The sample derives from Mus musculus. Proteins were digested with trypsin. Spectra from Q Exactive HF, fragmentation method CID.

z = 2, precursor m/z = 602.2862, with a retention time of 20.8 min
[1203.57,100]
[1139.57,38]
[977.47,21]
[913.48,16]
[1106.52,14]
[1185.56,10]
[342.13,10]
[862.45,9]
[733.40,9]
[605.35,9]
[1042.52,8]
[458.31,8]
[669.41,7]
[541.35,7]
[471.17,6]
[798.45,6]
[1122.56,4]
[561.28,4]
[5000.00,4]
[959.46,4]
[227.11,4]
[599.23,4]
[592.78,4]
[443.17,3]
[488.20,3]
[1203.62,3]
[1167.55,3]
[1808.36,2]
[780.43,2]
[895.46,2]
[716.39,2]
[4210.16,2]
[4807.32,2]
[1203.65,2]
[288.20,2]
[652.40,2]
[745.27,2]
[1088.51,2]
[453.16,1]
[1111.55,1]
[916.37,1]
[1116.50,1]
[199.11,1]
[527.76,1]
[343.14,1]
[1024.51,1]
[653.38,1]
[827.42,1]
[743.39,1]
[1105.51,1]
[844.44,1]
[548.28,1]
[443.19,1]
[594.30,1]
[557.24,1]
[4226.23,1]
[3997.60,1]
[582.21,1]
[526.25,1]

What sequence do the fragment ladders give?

Neutral precursor mass: 1202.558 Da, from m/z 602.2862 at charge 2+.

y series, read from the C-terminus, starting from water plus a proton (19.018):
y2 288.20: +269.18 = tentatively L/I + R, order unknown
y4 458.31: +170.11 = tentatively A + V, or G + L/I, order unknown
y5 605.35: +147.04 = M(+15.99)
y6 733.40: +128.05 = Q
y7 862.45: +129.05 = E
y8 977.47: +115.02 = D
y9 1106.52: +129.05 = E
Going from the last y ion to the whole peptide (MH+): 97.05 = P

b ions: N-terminus first, starting mass one proton (1.007):
b2 227.11: +226.10 = tentatively E + P, order unknown
b3 342.13: +115.02 = D
b4 471.17: +129.04 = E
b5 599.23: +128.06 = Q
b(n) 916.37: +317.14 = residues not identified by this step
Step from the last b ion to MH+ less water: 269.18 = tentatively L/I + R, order unknown

Partial sequence: PEDEQM[Oxidation](170.11 Da)(269.18 Da).

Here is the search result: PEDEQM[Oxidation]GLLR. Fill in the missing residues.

GL accounts for the 170.11 gap (calc. 170.106).
LR accounts for the 269.18 gap (calc. 269.185).
Whole peptide: calculated 1202.560 Da, measured 1202.558.

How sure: confident, 99%
Peaks accounted for: 199.11: a2, 227.11: b2, 288.20: y2, 342.13: b3, 453.16: b4-H2O, 458.31: y4, 471.17: b4, 541.35: y5-CH4SO, 582.21: b5-NH3, 599.23: b5, 605.35: y5, 669.41: y6-CH4SO, 716.39: y6-NH3, 733.40: y6, 798.45: y7-CH4SO, 844.44: y7-H2O, 862.45: y7, 913.48: y8-CH4SO, 916.37: b8, 959.46: y8-H2O, 977.47: y8, 1042.52: y9-CH4SO, 1088.51: y9-H2O, 1106.52: y9, 1203.57: p